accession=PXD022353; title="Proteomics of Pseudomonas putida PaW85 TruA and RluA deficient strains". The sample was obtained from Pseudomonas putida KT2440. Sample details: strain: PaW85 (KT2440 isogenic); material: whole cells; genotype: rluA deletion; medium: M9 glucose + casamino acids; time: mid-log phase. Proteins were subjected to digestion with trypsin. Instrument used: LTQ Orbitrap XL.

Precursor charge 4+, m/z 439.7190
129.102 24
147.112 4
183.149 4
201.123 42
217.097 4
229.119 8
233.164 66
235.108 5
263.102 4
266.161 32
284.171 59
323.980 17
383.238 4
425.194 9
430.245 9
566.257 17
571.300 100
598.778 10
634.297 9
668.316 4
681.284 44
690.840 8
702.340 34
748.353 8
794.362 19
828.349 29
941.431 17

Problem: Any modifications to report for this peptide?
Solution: The answer is no.

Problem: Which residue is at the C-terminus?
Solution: K, lysine.

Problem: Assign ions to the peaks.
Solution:
mz,ion
147.112,y1 +K
284.171,y2 +H
383.238,y3 +V
571.300,y5 +GM
702.340,y6 +M
598.778,y10++
634.297,y11++ +A
690.840,y12++ +L
748.353,y13++ +D
941.431,b8
129.102,y1-H2O
266.161,y2-H2O
233.164,a2
201.123,internal DL-CO
229.119,internal DL
235.108,internal FD-CO
263.102,internal FD
425.194,internal GMVH

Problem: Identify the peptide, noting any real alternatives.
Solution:
1. LFDLAHEDIMGMVHK (99%)

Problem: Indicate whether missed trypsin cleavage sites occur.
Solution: No, none.

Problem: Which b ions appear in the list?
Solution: b8.

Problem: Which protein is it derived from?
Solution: Phenylalanine-4-hydroxylase (phhA, Q88EH3), residues 231 to 245.